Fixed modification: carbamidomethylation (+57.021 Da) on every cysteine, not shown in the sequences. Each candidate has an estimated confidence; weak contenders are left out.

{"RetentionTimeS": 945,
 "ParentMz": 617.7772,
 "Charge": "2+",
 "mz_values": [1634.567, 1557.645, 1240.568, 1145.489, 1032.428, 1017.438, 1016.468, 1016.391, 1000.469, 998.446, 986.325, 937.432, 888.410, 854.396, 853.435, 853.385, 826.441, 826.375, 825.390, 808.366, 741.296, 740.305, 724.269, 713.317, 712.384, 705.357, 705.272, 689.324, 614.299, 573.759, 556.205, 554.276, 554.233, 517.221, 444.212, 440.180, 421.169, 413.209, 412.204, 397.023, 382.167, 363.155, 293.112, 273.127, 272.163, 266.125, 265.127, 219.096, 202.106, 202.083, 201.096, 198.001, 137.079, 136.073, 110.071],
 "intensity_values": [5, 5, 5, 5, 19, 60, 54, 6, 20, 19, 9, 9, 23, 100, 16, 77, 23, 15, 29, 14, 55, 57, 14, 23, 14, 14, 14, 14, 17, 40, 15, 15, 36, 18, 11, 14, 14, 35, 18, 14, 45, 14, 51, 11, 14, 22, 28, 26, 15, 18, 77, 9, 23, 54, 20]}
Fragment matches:
  219.096 y_2
  382.167 y_3
  440.180 b_4
  554.233 b_5
  740.305 b_6
  853.385 b_7
  1016.468 b_8
  1145.489 b_9
  998.446 b_8-H2O
  825.390 a_7
  110.071 imm(H)
  136.073 imm(Y)
Top hit: SSQHNWIYEA [99%]
Mods: none
Mass error: -1.3 ppm

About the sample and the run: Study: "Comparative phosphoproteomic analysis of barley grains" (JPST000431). Experimental condition: organism: Hordeum vulgare; material: seed embryo; extract: phosphopeptide enrichment (HAMMOC). Proteolytic enzyme: trypsin. These spectra were measured on TripleTOF 5600.